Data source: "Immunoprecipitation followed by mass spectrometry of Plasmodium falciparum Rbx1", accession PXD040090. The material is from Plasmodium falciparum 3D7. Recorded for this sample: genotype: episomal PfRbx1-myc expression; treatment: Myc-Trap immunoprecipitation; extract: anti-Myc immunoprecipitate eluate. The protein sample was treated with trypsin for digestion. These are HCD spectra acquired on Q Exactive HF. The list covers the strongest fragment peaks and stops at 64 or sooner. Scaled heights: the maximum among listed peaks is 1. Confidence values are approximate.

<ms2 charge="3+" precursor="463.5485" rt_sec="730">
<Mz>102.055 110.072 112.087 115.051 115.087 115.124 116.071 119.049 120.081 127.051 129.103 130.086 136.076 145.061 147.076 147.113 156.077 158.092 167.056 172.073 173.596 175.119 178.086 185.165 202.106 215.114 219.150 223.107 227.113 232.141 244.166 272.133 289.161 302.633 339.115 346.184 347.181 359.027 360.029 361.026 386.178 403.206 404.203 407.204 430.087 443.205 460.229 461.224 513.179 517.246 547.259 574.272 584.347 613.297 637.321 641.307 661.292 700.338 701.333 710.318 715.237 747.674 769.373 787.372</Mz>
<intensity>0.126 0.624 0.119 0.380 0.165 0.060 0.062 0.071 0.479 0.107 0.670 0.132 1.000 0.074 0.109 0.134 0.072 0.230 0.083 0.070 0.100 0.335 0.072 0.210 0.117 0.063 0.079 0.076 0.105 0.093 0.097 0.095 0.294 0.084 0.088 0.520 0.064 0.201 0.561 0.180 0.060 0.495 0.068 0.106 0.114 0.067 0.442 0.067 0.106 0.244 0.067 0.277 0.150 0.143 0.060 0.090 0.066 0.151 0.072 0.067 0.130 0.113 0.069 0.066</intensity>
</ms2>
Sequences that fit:
1) YSRFSSSGGGGGGGR | firm
Formula: C56H85N21O21
Calculated monoisotopic mass: 1387.6229 Da
Bonds covered: 12 of 14
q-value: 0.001
From protein: Keratin, type I cytoskeletal 9 (KRT9, P35527)
Location: 32-46
Species: Homo sapiens
Neutral mass: 1387.624 Da
Stretches of unproven order: S2-R3, F4-S5
Ions assigned: 136.076 imm. Y | 346.184 y4 | 403.206 y5 | 120.081 imm. F | 460.229 y6 | 115.051 internal-GG | 175.119 y1 | 289.161 y3 | 574.272 y8 | 517.246 y7 | 158.092 y1-NH3 | 613.297 y14++ | 112.087 imm. R-NH3 | 202.106 y5++ | 127.051 internal-SG-H2O | 407.204 b3 | 173.596 y4++ | 272.133 y3-NH3 | 232.141 y2 | 641.307 b5 | 223.107 a2 | 145.061 internal-SG | 172.073 internal-GGG | 710.318 b6-H2O | 443.205 y6-NH3 | 661.292 y9 | 215.114 y2-NH3 | 386.178 y5-NH3